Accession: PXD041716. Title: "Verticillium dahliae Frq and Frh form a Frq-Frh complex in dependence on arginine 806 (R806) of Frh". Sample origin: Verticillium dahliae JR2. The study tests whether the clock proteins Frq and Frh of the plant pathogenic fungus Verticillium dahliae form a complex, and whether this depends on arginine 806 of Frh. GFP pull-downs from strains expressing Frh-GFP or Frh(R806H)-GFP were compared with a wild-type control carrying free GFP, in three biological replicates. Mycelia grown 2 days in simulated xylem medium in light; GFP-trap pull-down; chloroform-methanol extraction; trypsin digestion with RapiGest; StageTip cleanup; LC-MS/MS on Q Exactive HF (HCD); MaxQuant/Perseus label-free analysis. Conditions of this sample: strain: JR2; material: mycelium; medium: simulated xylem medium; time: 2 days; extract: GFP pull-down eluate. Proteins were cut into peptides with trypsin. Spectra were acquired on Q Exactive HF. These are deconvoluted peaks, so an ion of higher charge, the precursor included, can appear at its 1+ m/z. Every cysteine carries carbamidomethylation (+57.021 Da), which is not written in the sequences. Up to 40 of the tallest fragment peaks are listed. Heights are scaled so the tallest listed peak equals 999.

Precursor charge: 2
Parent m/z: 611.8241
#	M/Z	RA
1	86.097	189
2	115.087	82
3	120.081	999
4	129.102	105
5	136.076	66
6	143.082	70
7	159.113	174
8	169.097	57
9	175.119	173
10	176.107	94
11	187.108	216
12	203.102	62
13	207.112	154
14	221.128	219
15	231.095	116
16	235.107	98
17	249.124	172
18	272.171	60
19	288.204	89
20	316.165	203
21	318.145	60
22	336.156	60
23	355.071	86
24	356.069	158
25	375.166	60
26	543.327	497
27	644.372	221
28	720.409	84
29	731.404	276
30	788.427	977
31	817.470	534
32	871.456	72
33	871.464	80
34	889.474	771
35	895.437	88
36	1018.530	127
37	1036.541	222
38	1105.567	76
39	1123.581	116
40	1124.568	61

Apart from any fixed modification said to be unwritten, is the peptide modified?
No reportable modification.

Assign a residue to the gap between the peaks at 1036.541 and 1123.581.
The spacing of 87.040 matches serine (S), whose residue mass is 87.032.

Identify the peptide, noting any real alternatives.
VSFTGSTPTGIR
Confidence: 0.99

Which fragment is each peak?
y1 at 175.119, y2 at 288.204, y5 at 543.327, y6 at 644.372, y7 at 731.404, y8 at 788.427, y9 at 889.474, y10 at 1036.541, y11 at 1123.581, b2 at 187.108, y9-H2O at 871.464, y10-H2O at 1018.530, y11-H2O at 1105.567, b2-H2O at 169.097, b3-H2O at 316.165, a2 at 159.113, internal SF-CO at 207.112, internal FT-CO at 221.128, internal SF at 235.107, internal FT at 249.124, internal SFT-H2O at 318.145, internal SFT at 336.156, Imm-L/I at 86.097, Imm-F at 120.081

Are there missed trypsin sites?
Zero.

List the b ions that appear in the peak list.
b2.

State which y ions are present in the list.
y1, y2, y5, y6, y7, y8, y9, y10 and y11.

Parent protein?
aldehyde dehydrogenase (NAD(+)) (VDGE_03970, A0A444RYY2), residues 218 to 229; it is shared, with other genes numbering 1.